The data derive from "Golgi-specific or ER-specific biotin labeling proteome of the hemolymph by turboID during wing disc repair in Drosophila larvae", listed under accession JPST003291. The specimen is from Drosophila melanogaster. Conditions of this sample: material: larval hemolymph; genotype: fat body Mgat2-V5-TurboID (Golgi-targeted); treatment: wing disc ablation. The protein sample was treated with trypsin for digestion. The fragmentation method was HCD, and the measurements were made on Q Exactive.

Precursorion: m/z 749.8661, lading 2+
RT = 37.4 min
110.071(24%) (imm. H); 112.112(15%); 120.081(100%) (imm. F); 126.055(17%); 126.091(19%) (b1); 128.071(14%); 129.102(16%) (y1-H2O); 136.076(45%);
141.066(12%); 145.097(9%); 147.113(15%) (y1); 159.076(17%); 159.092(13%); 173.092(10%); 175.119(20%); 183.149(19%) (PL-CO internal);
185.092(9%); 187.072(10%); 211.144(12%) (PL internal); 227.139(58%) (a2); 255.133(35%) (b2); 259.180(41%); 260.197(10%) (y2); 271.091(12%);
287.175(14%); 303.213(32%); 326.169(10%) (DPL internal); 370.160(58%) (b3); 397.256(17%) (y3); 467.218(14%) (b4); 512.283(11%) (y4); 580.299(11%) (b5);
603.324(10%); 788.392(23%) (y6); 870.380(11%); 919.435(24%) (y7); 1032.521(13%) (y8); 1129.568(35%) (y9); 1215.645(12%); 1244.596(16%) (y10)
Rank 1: (+26.02)-VEDPLMFEDHIK [0.90]
Theoretical neutral mass: 1497.7174 Da | Precursor error: +0.2 ppm | Explained intensity: 63% | Bonds covered: 10 of 11 | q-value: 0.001 | Measured neutral mass: 1497.718 Da | Stretches of unproven order: F7-E8